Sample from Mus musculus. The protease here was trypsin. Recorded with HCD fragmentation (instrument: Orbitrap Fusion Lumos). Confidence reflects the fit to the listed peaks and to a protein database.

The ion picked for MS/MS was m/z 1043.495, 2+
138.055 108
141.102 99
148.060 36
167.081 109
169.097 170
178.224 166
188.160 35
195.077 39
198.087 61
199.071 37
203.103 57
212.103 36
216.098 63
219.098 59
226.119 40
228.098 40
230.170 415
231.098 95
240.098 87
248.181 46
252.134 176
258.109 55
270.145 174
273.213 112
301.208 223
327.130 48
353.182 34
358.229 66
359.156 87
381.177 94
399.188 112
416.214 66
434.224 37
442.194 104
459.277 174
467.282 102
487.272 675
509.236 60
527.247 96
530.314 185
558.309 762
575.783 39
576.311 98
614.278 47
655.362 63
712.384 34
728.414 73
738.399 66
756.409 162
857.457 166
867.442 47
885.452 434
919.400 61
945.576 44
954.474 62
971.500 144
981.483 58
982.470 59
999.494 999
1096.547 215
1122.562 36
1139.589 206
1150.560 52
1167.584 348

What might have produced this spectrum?
[TMT6plex]-AGEAPTENPAPATEQSSAE
Assignment confidence: 99%
Competing matches: none close

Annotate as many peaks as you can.
999.494,b8
558.309,b4
487.272,b3
885.452,b7
230.170,cleaved tag
1167.584,b10
301.208,b1
1096.547,b9
1139.589,a10
530.314,a4
252.134,internal APT-H2O
270.145,internal APT
459.277,a3
169.097,internal AP
857.457,a7
756.409,b6
971.500,a8
399.188,internal EAPT
273.213,a1
442.194,internal PTEN
141.102,internal AP-CO
527.247,internal PATEQ
231.098,internal TE
359.156,internal TEQ
240.098,internal EQ-H2O
728.414,a6
358.229,b2
738.399,b6-H2O
216.098,internal QS
655.362,b5
919.400,y9
198.087,internal QS-H2O
982.470,b8-NH3
219.098,y2
981.483,b8-H2O
203.103,internal TE-CO
258.109,internal EQ
1150.560,b10-NH3
614.278,internal PATEQS
867.442,b7-H2O
148.060,y1
212.103,internal NP

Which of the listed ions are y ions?
y1, y2 and y9.